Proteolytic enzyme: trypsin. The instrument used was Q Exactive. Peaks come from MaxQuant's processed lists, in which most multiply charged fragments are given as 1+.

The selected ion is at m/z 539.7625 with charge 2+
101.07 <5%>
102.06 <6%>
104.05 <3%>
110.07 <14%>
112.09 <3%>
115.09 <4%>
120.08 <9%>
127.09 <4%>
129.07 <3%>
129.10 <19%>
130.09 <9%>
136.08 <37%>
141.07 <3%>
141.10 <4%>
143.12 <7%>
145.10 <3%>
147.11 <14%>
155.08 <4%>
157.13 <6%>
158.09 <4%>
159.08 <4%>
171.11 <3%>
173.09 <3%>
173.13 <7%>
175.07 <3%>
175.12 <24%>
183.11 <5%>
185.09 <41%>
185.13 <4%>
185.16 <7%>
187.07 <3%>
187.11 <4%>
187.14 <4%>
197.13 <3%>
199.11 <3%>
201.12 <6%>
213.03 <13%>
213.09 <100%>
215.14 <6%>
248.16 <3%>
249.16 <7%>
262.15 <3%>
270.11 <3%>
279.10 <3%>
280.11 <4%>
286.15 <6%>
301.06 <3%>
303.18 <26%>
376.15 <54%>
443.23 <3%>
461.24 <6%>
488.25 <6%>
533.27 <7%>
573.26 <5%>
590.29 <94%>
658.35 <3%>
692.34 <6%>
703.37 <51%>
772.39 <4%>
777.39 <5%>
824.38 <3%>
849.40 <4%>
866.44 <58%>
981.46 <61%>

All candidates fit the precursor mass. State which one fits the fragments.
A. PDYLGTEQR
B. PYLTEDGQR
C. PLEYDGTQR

Which one? A, PDYLGTEQR. Matched b and y ions stand at 9 for A, 3 for B and 3 for C.

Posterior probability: 0.99
Peak identities: {"175.12": "y_1", "303.18": "y_2", "533.27": "y_4", "590.29": "y_5", "703.37": "y_6", "866.44": "y_7", "981.46": "y_8", "213.09": "b_2", "376.15": "b_3", "158.09": "y_1-NH3", "286.15": "y_2-NH3", "573.26": "y_5-NH3", "849.40": "y_7-NH3", "185.09": "a_2", "141.07": "internal GT-H2O", "143.12": "internal LG-CO", "159.08": "internal GT", "171.11": "internal LG", "279.10": "internal DY", "101.07": "immonium Q", "102.06": "immonium E", "112.09": "immonium R-NH3", "136.08": "immonium Y"}